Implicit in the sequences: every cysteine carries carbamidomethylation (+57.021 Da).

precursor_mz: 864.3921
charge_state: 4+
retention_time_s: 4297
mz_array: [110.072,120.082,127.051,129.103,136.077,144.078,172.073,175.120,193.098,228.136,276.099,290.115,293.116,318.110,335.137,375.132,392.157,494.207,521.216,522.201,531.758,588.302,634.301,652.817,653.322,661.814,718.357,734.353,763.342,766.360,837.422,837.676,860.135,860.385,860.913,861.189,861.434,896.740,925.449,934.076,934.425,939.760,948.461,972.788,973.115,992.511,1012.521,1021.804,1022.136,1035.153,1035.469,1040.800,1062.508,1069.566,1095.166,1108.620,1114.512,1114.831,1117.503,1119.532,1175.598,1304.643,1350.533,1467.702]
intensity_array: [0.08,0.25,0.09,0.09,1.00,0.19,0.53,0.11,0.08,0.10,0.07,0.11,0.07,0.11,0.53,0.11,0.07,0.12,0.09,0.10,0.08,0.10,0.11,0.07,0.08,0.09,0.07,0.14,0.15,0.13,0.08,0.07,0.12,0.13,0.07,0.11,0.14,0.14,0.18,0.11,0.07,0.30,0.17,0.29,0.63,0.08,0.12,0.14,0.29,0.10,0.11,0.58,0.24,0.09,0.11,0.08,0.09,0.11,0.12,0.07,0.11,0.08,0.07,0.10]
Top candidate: NGYGFVEFEDSRDADDAVYELNGKELCGER - 0.99
Mods: only the fixed ones
Error: +9.8 ppm
Explained intensity: 76%
From protein: Serine/arginine-rich splicing factor 6 (SRSF6, Q13247)
Observed mass: 3453.539 Da
Labelled peaks:
imm(Y): 136.077
y25+++ isotope: 973.115
y27+++: 1040.800
b2: 172.073
b3: 335.137
y24+++: 939.760
y25+++: 972.788
y26+++ isotope: 1022.136
imm(F): 120.082
y9: 1062.508
a2: 144.078
y16-H2O++: 925.449
y8: 948.461
y6: 763.342
y12++: 734.353
y23+++: 896.740
y26+++: 1021.804
precursor-NH3++++ isotope: 860.385
y20+++: 766.360
precursor-NH3++++: 860.135
y28+++: 1095.166
y1: 175.120
y5: 634.301
b4-NH3: 375.132
b3-NH3: 318.110
y10: 1175.598
y12: 1467.702
b5-NH3: 522.201
int(LN): 228.136
y10++: 588.302
y4: 521.216
y11: 1304.643
y9++: 531.758
y11++ isotope: 653.322
int(YE): 293.116
y16++: 934.425
b4: 392.157
y11++: 652.817

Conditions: The sample is from Homo sapiens. Sample conditions: extract: whole proteome; method: triplex SILAC (light/medium/heavy), basic reversed-phase fractionation, Q Exactive; silac mix: light DMSO, medium lenalidomide 1 uM, heavy lenalidomide 10 uM; fraction: 19. The peptides result from digestion with trypsin. Frag. method: HCD.